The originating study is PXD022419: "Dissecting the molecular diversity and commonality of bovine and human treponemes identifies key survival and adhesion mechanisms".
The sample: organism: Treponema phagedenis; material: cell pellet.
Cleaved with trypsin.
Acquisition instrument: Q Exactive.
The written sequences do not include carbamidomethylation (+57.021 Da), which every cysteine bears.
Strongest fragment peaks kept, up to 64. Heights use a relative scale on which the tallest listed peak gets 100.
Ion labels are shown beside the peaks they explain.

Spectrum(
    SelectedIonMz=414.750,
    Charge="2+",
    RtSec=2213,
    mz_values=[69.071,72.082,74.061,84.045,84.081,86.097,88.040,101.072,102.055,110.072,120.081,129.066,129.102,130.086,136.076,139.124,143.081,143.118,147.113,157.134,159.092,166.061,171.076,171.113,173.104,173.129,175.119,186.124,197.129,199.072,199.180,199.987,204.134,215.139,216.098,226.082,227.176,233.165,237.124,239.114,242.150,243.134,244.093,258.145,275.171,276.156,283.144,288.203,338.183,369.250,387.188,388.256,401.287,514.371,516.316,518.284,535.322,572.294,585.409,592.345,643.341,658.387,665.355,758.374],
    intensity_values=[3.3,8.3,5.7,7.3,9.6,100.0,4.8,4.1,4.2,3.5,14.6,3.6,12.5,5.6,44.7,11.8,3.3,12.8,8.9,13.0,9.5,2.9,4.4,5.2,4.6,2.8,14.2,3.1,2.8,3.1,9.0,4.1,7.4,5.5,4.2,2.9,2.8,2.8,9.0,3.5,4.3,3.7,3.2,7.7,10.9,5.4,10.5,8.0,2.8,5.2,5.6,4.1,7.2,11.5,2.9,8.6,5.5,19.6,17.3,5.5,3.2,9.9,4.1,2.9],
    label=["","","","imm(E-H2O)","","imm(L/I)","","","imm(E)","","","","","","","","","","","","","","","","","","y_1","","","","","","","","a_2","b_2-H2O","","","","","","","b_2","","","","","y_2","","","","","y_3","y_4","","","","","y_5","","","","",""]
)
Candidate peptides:
#1 NEALILR	fair
#2 GIAAIEVR	speculative